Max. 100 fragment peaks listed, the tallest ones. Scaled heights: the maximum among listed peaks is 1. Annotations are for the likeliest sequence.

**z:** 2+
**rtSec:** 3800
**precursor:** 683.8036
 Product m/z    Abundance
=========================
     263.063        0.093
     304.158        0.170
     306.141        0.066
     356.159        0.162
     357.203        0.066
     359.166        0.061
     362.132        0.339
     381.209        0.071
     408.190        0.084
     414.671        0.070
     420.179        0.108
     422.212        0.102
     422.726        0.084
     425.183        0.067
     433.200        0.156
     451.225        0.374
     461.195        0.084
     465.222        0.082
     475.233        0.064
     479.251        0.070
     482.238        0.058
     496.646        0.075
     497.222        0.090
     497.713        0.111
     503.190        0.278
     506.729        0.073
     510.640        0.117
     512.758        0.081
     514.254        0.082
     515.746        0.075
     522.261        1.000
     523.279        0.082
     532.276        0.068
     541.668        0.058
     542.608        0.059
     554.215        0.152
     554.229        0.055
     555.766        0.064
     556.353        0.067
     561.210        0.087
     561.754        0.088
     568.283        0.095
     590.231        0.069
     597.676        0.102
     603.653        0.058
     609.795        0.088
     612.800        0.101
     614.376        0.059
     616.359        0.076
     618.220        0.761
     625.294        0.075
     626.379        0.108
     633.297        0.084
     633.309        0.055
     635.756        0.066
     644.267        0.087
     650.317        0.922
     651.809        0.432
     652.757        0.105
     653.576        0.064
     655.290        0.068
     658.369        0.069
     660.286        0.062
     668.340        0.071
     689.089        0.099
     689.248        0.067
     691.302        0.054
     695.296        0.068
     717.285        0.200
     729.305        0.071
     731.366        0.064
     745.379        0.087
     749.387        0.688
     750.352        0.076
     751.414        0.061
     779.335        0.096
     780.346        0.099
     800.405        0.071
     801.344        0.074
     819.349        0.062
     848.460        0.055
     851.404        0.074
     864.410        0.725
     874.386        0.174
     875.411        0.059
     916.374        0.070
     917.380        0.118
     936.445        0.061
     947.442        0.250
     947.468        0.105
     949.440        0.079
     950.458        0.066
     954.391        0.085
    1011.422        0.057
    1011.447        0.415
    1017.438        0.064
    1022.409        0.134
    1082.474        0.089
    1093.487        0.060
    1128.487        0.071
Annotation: {"y2 +ER": 304.158, "y3 +F": 451.225, "y4 +A": 522.261, "y5 +Q": 650.317, "y6 +V": 749.387, "y7 +D": 864.410, "y8 +M(ox)": 1011.447, "y9++ +V": 555.766, "b3 +C(pyrocam)LV": 356.159, "b4 +M(ox)": 503.190, "b5 +D": 618.220, "b6 +V": 717.285, "b8 +QA": 916.374, "y5-NH3": 633.297, "y6-H2O": 731.366, "y8-CH4SO": 947.442, "y8-H2O++": 497.222, "y8-NH3++": 497.713, "y9-NH3": 1093.487, "b10-CH4SO": 1128.487, "int(VM(ox)D)": 362.132}
Candidates:
1. C(pyrocam)LVM(ox)DVQAFER: 0.70

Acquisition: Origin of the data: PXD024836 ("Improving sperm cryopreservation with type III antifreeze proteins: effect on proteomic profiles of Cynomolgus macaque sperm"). The sample: organism: Macaca fascicularis; material: sperm. Digestion of the proteins employed trypsin. Instrument: timsTOF Pro.